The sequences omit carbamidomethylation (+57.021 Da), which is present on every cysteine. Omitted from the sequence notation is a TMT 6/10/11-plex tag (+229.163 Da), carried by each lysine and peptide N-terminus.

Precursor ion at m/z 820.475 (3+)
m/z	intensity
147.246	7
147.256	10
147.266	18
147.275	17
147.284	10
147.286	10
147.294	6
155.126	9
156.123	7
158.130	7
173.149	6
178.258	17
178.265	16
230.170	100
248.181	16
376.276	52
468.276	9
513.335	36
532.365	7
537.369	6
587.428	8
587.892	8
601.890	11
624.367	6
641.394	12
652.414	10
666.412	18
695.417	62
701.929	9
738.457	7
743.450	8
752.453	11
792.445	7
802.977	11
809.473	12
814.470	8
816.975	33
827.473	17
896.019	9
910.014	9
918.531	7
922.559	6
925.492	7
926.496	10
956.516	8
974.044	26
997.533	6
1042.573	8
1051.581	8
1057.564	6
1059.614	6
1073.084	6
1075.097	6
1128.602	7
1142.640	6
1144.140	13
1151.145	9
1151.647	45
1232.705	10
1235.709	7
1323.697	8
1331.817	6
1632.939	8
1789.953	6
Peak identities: 230.170 is intact tag, 376.276 is y1, 513.335 is y2, 816.975 is b8^2, 974.044 is b10^2, 666.412 is b5^2, 827.473 is y4, 641.394 is y3, 601.890 is b4^2, 752.453 is b7^2, 701.929 is b6^2, 910.014 is b9^2, 1042.573 is b11^2, 1632.939 is b8, 814.470 is p-H2O^3, 743.450 is b7-H2O^2, 956.516 is y5, 587.428 is b1, 1128.602 is y7, 1057.564 is y6, 1331.817 is b5, 624.367 is y3-NH3, 537.369 is b3^2
Putative IDs: {"KKEEEATEWQHK": "99%"}
Molecular formula: C99[13C]16H183N23[15N]4O31
Theoretical neutral mass: 2458.3991 Da
Matched intensity: 47%
Precursor neutral mass: 2458.403 Da
Order not shown by the fragments: K2-E3

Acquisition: The sample originates from Cricetulus griseus. The digest was prepared with trypsin. Instrument = Orbitrap Fusion Lumos; fragmentation = HCD.